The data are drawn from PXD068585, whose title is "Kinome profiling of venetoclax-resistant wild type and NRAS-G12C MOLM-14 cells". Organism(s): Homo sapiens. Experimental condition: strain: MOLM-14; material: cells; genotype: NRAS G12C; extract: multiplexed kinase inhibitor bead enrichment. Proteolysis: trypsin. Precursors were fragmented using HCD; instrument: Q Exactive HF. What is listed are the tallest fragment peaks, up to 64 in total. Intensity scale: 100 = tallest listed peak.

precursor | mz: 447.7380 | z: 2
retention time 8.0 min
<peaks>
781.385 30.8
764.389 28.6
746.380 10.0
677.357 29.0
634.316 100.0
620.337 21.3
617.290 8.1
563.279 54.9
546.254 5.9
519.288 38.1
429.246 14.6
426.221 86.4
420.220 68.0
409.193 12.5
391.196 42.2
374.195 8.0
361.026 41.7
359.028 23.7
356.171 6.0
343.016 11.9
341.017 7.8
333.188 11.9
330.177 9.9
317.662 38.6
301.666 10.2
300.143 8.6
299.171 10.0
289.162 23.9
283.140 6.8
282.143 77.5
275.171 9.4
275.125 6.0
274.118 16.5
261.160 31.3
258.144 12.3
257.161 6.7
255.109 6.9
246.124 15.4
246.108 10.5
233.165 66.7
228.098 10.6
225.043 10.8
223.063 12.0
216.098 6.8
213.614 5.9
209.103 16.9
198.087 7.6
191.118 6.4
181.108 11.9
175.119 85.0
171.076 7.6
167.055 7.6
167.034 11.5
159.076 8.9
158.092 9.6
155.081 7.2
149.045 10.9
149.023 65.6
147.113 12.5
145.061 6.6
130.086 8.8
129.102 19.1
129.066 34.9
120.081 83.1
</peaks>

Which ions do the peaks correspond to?
175.119 [y1 +R]; 289.162 [y2 +N]; 426.221 [y3 +H]; 563.279 [y4 +H]; 282.143 [y4++]; 634.316 [y5 +A]; 317.662 [y5++]; 781.385 [y6 +F]; 391.196 [y6++]; 261.160 [b2 +LF]; 158.092 [y1-NH3]; 409.193 [y3-NH3]; 546.254 [y4-NH3]; 617.290 [y5-NH3]; 233.165 [a2]; 181.108 [int AH-CO]; 209.103 [int AH]; 275.125 [int HH]; 356.171 [int FAH]; 120.081 [Imm-F]

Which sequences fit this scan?
LFAHHNR (near certain)
Likely co-fragmented peptide: GASGTVSSAR [z=2] - 129.066 [b2]; 216.098 [b3]; 333.188 [y3]; 420.220 [y4]; 519.288 [y5]; 620.337 [y6]; 677.357 [y7]; 764.389 [y8]